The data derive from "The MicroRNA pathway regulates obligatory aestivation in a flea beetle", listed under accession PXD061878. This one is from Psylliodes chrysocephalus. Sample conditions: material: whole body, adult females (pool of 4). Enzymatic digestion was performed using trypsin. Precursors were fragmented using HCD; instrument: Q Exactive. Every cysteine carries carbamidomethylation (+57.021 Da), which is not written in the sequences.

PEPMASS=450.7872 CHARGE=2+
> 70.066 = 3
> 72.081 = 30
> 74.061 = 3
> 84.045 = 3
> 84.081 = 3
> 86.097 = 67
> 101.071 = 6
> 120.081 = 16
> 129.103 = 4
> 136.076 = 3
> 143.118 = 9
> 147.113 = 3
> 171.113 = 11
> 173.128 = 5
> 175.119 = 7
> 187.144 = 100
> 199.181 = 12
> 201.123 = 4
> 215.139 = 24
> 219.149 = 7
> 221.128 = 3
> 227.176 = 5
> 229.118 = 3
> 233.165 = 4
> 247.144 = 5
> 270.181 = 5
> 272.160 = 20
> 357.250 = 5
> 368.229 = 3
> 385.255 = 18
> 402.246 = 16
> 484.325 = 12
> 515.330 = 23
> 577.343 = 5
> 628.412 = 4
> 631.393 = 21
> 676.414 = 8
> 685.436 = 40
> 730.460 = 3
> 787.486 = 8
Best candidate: LGVFVPLR (confidence 0.99)
Modified residues: none | Chemical formula: C44H73N11O9 | Precursor error: +0.6 ppm | Share of listed intensity explained: 42% | Backbone bonds with an ion: 6 of 7 | From protein: CRAL-TRIO domain-containing protein (PSYICH_LOCUS2258, A0A9P0G783) | Order not shown by the fragments: P6-L7
Matched peaks:
imm(P): 70.066
imm(V): 72.081
imm(L/I): 86.097
imm(F): 120.081
a2: 143.118
b2: 171.113
y1: 175.119
internal-VF-CO: 219.149
internal-VF: 247.144
b3: 270.181
y3-NH3: 368.229
y3: 385.255
y4: 484.325
y5: 631.393
y6: 730.460
y7: 787.486